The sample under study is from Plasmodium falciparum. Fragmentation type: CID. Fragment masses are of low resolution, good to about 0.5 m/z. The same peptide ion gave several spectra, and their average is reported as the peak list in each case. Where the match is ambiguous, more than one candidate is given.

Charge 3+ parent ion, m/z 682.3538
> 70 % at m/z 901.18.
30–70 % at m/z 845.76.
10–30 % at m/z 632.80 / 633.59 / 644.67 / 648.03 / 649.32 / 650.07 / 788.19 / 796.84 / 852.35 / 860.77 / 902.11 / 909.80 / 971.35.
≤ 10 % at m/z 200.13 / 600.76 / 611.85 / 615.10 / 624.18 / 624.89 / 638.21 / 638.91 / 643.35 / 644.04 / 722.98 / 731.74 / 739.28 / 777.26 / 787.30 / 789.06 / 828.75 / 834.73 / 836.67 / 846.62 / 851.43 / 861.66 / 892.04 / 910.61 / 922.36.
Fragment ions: {"777.26": "y6", "648.03": "y11^2+", "731.74": "y12^2+ +S(+79.97)", "788.19": "y13^2+ +L", "845.76": "y14^2+ +D", "909.80": "y15^2+ +Q", "644.67": "y16^3+ +L", "796.84": "y14-H3PO4^2+", "860.77": "y15-H3PO4^2+", "901.18": "b16-H3PO4^2+", "200.13": "a2", "650.07": "prec-H3PO4^3+"}
Sequences that fit:
* NLQDLS(+79.97)PHIIGPIEYKK (very high)
Formula: C90H146N23O29P
Bonds covered: 7 of 16